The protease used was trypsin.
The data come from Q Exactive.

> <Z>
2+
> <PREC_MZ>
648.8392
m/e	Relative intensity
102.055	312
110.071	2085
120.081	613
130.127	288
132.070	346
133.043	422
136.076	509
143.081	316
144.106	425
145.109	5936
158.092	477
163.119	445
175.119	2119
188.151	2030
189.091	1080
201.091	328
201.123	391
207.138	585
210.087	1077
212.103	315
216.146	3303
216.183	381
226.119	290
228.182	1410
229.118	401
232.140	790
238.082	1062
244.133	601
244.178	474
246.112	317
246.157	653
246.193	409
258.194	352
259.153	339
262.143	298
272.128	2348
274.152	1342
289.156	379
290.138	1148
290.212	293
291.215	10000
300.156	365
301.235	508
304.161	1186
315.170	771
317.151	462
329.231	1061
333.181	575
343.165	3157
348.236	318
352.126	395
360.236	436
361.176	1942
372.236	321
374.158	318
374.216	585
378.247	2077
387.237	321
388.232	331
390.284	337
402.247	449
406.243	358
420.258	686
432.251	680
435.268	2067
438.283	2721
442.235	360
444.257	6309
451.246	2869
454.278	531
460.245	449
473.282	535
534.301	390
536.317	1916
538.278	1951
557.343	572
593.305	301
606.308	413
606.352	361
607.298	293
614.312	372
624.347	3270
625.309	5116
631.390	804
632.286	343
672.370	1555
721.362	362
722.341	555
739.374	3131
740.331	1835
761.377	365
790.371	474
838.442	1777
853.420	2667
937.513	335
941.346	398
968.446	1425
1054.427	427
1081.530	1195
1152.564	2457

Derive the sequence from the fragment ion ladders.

In neutral form, the 2+ precursor at m/z 648.8392 has a mass of 1295.664 Da.

y ladder, read from the C-terminal end, beginning with water plus a proton (19.018):
y1 291.215: +272.197 = K(+144.10)
y2 451.246: +160.031 = C(+57.02)
y3 538.278: +87.032 = S
y4 625.309: +87.031 = S
y5 740.331: +115.022 = D
y6 853.420: +113.089 = L/I
y7 968.446: +115.026 = D
y8 1081.530: +113.084 = L/I
The last y ion falls 215.14 short of MH+, which corresponds to A with the terminal +144.10

b ladder as read from the N-terminus, with a proton (1.007) as the base:
b1 216.146: +215.139 = A with the terminal +144.10
b2 329.231: +113.085 = L/I
b3 444.257: +115.026 = D
b4 557.343: +113.086 = L/I
b5 672.370: +115.027 = D

The matched sequence, [+144.1021]-ALDLDSSC[+57.0215]K[+144.1021], has a theoretical mass of 1295.663 Da. Note that the steps do not separate L from I.

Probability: 0.99
Fragment matches:
291.215  y1
451.246  y2
538.278  y3
625.309  y4
740.331  y5
853.420  y6
968.446  y7
1081.530  y8
216.146  b1
329.231  b2
444.257  b3
557.343  b4
672.370  b5
607.298  y4-H2O
188.151  a1
301.235  a2
133.043  immonium C(cam)
145.109  whole tag